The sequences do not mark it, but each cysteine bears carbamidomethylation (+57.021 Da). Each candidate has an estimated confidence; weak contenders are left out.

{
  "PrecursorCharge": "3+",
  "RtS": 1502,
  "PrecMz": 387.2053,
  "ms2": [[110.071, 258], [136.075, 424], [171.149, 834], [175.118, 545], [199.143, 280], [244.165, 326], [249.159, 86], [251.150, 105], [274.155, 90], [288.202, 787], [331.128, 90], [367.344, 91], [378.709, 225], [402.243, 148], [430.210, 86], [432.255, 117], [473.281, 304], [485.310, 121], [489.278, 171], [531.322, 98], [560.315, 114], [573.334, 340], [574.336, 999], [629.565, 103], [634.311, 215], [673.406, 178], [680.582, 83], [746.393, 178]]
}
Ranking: {"YLHWASGAVR": "very high, 99%"}
Modifications: none; Monoisotopic mass: 1158.5934 Da; Share of listed intensity explained: 26%; Bond coverage: 5 of 9; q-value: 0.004; Organism: Mycolicibacterium smegmatis; Residues the ladder does not order: Y1-H3, G7-V9
Interpreted peaks: 110.071 is immonium H; 136.075 is immonium Y; 175.118 is y1; 249.159 is a2; 402.243 is y4; 489.278 is y5; 560.315 is y6; 746.393 is y7

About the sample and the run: The sample was taken from Mycolicibacterium smegmatis. Proteins were proteolysed with trypsin. Acquired on Orbitrap Fusion Lumos with HCD.